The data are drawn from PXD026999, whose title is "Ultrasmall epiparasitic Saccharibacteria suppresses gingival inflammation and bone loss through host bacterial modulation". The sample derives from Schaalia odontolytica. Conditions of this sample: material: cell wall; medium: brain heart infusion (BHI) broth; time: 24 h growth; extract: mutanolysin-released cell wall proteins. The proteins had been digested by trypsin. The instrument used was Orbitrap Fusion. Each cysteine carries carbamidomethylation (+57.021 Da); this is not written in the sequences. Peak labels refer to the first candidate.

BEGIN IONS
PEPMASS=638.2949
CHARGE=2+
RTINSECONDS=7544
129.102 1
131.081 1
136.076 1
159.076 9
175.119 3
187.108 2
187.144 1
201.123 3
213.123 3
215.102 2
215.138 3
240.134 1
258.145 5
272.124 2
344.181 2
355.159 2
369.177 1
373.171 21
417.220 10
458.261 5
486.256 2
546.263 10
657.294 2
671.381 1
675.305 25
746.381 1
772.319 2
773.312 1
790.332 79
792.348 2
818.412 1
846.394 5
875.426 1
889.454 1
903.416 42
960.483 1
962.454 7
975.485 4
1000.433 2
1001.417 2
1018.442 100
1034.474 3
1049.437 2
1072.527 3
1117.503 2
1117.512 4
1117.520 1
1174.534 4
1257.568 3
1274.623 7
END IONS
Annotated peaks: 175.119 y1, 417.220 y4, 546.263 y5, 675.305 y6, 790.332 y7, 903.416 y8, 1018.442 y9, 1117.512 y10, 1174.534 y11, 159.076 b2, 258.145 b3, 373.171 b4, 486.256 b5, 657.294 y6-H2O, 772.319 y7-H2O, 773.312 y7-NH3, 1000.433 y9-H2O, 1001.417 y9-NH3, 240.134 b3-H2O, 355.159 b4-H2O, 131.081 a2, 458.261 a5, 187.108 internal VD-CO, 215.102 internal VD, 272.124 internal GVD
Proposed peptide: TGVDIDEEGNAR (0.99)
Modified residues: none; Mass error: +1.1 ppm; Bonds covered: 9 of 11; Precursor neutral mass: 1274.575 Da